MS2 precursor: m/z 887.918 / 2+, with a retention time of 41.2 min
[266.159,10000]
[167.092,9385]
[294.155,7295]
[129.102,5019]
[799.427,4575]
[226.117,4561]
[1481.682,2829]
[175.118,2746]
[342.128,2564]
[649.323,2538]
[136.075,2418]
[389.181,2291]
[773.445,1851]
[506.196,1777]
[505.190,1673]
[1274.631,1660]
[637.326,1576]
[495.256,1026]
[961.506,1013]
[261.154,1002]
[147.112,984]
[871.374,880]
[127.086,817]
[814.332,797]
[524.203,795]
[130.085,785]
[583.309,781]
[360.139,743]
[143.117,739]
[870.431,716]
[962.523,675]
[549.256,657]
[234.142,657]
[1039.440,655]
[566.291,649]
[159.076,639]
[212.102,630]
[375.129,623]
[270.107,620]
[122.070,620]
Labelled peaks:
- 129.102: y1-H2O+
- 130.085: y1-NH3+
- 147.112: y1+
- 159.076: int. AS
- 167.092: a1+
- 226.117: int. PQ
- 261.154: y2+
- 266.159: a2+
- 294.155: b2+
- 495.256: y4+
- 549.256: b4-H2O+
- 566.291: y5+
- 637.326: y6+
- 814.332: b6+
- 961.506: y9+
- 1039.440: b8+
- 1481.682: y13+
Peptide matches:
1) H[Carbamidomethyl]VWSC[Carbamidomethyl]SPQVAASFNK 60%
2) [Carbamidomethyl]-HVWSC[Carbamidomethyl]SPQVAASFNK 10%
3) anything else 30%
Observed mass: 1773.821 Da

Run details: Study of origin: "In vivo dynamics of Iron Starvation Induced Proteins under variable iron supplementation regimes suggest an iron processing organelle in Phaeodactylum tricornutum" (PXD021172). The material is from Phaeodactylum tricornutum. Experimental condition: material: cells. Enzymatic digestion was performed using trypsin. Mass spectrometer: Q Exactive Plus.